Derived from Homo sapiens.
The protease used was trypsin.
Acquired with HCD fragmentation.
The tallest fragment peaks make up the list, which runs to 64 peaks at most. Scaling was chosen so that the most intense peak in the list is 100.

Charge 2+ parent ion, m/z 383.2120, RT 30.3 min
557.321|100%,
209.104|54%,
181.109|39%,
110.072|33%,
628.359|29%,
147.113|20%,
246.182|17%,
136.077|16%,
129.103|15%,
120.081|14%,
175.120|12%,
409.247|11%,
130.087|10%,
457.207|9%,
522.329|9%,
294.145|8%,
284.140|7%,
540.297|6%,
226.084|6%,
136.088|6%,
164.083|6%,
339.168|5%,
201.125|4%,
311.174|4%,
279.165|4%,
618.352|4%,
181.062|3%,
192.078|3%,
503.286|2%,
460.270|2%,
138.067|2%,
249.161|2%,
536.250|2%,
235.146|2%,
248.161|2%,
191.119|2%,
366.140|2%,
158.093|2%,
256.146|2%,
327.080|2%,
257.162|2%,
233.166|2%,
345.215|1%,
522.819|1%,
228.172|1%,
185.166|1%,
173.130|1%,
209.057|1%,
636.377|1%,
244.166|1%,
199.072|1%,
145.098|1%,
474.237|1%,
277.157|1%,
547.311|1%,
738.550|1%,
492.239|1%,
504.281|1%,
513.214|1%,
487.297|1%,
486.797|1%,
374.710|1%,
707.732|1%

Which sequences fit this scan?
HAPWVR (0.98)

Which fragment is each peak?
557.321: y4+
209.104: b2+
181.109: a2+
110.072: imm H
628.359: y5+
175.120: y1+
284.140: int. PW
540.297: y4-NH3+
279.165: y4++
460.270: y3+
158.093: y1-NH3+
256.146: int. PW-CO
257.162: y2-NH3+
492.239: b4+